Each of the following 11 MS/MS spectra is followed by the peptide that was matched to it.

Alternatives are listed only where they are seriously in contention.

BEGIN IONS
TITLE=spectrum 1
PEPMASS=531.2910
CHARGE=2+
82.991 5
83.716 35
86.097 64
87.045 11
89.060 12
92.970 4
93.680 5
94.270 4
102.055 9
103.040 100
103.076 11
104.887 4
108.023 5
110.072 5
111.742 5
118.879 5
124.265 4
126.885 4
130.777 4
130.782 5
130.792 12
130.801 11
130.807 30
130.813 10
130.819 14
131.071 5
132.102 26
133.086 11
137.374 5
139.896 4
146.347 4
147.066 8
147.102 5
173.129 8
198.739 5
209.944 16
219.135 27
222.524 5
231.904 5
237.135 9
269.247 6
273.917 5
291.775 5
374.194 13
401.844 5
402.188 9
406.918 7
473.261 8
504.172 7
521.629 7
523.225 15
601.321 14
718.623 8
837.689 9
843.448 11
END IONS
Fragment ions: [(132.102, "y1"), (219.135, "y2"), (237.135, "b2"), (374.194, "b3"), (473.261, "b4"), (601.321, "b5"), (843.448, "b7"), (86.097, "imm L/I"), (102.055, "imm E"), (110.072, "imm H")]
Likeliest peptide: VHHVQLESL (firm)

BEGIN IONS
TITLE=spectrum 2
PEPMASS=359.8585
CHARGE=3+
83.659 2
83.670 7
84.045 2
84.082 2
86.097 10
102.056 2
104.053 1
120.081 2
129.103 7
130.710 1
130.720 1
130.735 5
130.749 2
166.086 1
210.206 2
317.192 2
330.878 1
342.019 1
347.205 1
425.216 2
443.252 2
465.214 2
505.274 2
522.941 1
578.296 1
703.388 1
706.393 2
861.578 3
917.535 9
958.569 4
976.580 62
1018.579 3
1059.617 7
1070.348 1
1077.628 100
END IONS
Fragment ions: [(465.214, "y4"), (578.296, "y5"), (706.393, "y6"), (102.056, "a1"), (84.045, "imm E-18"), (84.082, "imm K-17"), (86.097, "imm L/I"), (104.053, "imm M")]
Likeliest peptide: EELKIGNKM[+15.9949] (good)

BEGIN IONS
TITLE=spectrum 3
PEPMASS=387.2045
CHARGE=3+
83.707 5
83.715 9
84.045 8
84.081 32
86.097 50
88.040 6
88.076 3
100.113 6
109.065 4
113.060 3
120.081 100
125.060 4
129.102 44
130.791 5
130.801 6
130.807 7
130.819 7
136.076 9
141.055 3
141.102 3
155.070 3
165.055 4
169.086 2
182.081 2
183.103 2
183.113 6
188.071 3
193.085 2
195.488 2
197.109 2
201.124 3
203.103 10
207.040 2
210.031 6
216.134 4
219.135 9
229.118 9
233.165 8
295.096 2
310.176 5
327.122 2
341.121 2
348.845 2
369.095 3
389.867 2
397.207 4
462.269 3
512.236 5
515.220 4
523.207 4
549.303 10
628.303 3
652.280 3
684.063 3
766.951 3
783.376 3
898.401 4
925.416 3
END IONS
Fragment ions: [(182.081, "y1"), (310.176, "y2"), (397.207, "y3"), (512.236, "y4"), (462.269, "b4"), (549.303, "b5"), (84.081, "imm K-17"), (86.097, "imm L/I"), (88.040, "imm D"), (136.076, "imm Y")]
Likeliest peptide: KYLGSVDSKY (firm)

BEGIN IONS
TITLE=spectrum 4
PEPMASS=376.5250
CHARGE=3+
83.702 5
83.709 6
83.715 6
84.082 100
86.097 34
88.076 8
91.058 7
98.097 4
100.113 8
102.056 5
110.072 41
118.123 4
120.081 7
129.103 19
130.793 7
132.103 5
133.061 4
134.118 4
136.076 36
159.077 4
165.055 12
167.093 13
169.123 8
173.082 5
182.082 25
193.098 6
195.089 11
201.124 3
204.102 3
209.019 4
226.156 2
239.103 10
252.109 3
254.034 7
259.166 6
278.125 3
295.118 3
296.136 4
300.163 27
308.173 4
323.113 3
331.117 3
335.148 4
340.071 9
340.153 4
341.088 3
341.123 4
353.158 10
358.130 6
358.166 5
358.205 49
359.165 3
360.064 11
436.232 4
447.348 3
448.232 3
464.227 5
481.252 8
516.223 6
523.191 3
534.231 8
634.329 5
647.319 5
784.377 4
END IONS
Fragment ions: [(182.082, "y1"), (239.103, "y2"), (340.153, "y3"), (534.231, "y5"), (647.319, "y6"), (784.377, "y7"), (481.252, "b4"), (516.223, "y5-18"), (464.227, "b4-17"), (634.329, "b6-17"), (436.232, "b8-18(2+)"), (278.125, "int. GHT-18"), (296.136, "int. GHT"), (308.173, "int. HIG"), (335.148, "int. TNH-18"), (353.158, "int. TNH"), (84.082, "imm K-17"), (86.097, "imm L/I"), (110.072, "imm H"), (136.076, "imm Y")]
Likeliest peptide: KTNHIGHTGY (firm)

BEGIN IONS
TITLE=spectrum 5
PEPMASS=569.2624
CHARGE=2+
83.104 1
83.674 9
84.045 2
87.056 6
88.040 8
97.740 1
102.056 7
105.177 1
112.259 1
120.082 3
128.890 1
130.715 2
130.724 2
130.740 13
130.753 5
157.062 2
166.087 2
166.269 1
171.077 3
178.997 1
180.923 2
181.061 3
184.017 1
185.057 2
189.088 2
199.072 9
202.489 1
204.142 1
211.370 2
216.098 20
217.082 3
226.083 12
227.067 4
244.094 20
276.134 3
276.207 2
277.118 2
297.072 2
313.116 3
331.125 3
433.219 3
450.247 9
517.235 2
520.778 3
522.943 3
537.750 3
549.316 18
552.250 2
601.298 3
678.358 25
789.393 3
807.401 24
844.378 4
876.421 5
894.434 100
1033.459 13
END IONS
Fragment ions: [(166.087, "y1"), (450.247, "y3"), (549.316, "y4"), (678.358, "y5"), (807.401, "y6"), (894.434, "y7"), (244.094, "b2"), (331.125, "b3"), (844.378, "b7"), (276.134, "y2-18"), (277.118, "y2-17"), (433.219, "y3-17"), (789.393, "y6-18"), (876.421, "y7-18"), (226.083, "b2-18"), (227.067, "b2-17"), (313.116, "b3-18"), (87.056, "a1"), (216.098, "a2"), (189.088, "int. ES-28"), (199.072, "int. ES-18"), (217.082, "int. ES"), (84.045, "imm E-18"), (102.056, "imm E"), (120.082, "imm F")]
Likeliest peptide: NESEEVRQF (firm)

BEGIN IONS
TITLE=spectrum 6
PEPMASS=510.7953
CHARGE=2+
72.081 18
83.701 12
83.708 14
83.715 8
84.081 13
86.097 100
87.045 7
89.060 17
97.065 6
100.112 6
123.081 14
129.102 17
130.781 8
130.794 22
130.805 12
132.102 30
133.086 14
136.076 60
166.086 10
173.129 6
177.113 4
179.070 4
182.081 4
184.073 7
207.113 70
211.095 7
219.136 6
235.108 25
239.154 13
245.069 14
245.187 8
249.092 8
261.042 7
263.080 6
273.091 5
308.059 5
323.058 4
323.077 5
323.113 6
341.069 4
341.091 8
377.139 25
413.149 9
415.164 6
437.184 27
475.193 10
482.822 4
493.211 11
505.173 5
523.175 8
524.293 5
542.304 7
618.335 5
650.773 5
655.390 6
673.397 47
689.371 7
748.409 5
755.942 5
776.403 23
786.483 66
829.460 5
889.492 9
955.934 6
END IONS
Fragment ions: [(132.102, "y1"), (245.187, "y2"), (673.397, "y6"), (786.483, "y7"), (235.108, "b2"), (618.335, "b5"), (689.371, "b6"), (776.403, "b7"), (889.492, "b8"), (655.390, "y6-18"), (207.113, "a2"), (748.409, "a7"), (86.097, "imm L/I"), (136.076, "imm Y")]
Likeliest peptide: AYINRASLL (firm)

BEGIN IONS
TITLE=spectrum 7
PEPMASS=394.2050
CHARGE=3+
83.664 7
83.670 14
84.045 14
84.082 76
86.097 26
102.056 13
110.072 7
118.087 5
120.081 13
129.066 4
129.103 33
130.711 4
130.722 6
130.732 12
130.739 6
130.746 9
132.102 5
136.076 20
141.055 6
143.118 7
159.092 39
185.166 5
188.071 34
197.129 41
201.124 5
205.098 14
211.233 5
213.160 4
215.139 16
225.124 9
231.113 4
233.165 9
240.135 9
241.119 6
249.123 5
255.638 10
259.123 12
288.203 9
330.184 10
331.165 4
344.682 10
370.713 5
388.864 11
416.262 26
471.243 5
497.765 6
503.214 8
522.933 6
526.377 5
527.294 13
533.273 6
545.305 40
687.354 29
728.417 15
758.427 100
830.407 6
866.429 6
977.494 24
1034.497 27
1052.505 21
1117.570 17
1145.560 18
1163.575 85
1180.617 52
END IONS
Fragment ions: [(205.098, "y1"), (533.273, "y4"), (1052.505, "y8"), (1034.497, "y8-18"), (240.135, "b2-18"), (241.119, "b2-17"), (503.214, "b4-17"), (84.045, "imm E-18"), (84.082, "imm K-17"), (102.056, "imm E"), (120.081, "imm F"), (159.092, "imm W")]
Likeliest peptide: KEFDKEKAW (good)

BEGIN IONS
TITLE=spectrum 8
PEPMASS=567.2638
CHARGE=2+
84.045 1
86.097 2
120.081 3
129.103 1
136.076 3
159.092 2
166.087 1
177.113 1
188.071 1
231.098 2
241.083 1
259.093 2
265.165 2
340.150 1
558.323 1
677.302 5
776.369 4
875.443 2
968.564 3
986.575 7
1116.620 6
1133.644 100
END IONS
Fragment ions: [(677.302, "y5"), (776.369, "y6"), (875.443, "y7"), (259.093, "b2"), (241.083, "b2-18"), (340.150, "b3-18"), (231.098, "a2"), (84.045, "imm E-18"), (159.092, "imm W")]
Likeliest peptide: EEVVNDRSW (good)

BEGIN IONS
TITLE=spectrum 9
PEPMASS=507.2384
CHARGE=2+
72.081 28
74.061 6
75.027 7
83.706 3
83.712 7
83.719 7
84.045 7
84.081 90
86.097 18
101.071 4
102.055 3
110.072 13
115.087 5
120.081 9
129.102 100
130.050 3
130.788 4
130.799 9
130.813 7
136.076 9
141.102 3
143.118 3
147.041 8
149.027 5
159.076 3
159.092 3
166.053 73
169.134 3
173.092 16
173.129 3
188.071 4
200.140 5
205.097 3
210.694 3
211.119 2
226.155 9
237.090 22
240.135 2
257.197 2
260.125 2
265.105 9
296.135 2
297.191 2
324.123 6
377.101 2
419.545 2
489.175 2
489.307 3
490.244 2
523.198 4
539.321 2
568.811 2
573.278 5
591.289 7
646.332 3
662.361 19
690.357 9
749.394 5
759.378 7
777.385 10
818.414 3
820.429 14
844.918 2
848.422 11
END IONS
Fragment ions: [(166.053, "y1"), (237.090, "y2"), (324.123, "y3"), (490.244, "b4"), (591.289, "b5"), (690.357, "b6"), (777.385, "b7"), (848.422, "b8"), (102.055, "y1-64"), (173.092, "y2-64"), (260.125, "y3-64"), (211.119, "b2-17"), (573.278, "b5-18"), (759.378, "b7-18"), (662.361, "a6"), (749.394, "a7"), (820.429, "a8"), (72.081, "imm V"), (74.061, "imm T"), (120.081, "imm F")]
Likeliest peptide: ARDFTVSAM[+15.9949] (firm)

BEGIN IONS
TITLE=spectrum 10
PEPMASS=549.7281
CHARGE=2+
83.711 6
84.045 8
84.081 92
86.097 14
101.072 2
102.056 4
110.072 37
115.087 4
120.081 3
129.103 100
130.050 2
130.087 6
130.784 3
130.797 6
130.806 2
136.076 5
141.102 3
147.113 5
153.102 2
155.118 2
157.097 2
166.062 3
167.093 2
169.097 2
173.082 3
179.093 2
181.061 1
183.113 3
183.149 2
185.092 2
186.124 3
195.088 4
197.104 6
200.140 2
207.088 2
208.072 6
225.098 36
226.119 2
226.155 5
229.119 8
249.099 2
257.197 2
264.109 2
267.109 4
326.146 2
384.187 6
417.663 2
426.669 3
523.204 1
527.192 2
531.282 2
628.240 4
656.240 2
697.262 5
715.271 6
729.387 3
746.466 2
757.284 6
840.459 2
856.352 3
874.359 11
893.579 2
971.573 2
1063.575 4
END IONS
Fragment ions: [(384.187, "y3"), (874.359, "y7"), (225.098, "b2"), (326.146, "b3"), (715.271, "b6"), (426.669, "b7(2+)"), (229.119, "y2-18"), (856.352, "y7-18"), (207.088, "b2-18"), (697.262, "b6-18"), (417.663, "b7-18(2+)"), (197.104, "a2"), (527.192, "int. EMEH"), (84.045, "imm E-18"), (102.056, "imm E"), (110.072, "imm H")]
Likeliest peptide: SHTEMEHEV (firm)

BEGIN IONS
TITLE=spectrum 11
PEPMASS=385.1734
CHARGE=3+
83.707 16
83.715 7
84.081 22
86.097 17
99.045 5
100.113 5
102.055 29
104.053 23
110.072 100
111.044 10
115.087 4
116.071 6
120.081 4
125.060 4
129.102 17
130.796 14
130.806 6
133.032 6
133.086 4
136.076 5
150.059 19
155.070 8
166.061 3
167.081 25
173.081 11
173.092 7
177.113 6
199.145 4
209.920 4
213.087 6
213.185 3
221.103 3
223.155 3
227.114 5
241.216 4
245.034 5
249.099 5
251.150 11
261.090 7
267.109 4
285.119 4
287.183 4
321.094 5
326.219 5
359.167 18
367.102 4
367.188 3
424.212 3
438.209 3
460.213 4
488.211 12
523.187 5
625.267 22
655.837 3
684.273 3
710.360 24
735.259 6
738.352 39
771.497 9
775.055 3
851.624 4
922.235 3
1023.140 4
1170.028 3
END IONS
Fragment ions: [(150.059, "y1"), (359.167, "b3"), (488.211, "b4"), (625.267, "b5"), (738.352, "b6"), (438.209, "b7(2+)"), (261.090, "y2-18"), (227.114, "b2-17"), (460.213, "a4"), (710.360, "a6"), (223.155, "int. HL-28"), (249.099, "int. EH-18"), (251.150, "int. HL"), (267.109, "int. EH"), (86.097, "imm L/I"), (102.055, "imm E"), (104.053, "imm M"), (110.072, "imm H")]
Likeliest peptide: SRDEHLHEM (firm)

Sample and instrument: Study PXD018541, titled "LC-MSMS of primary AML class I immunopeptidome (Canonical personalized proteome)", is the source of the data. The sample is from Homo sapiens. No protease step here; the peptides were measured undigested. Instrument: Q Exactive HF.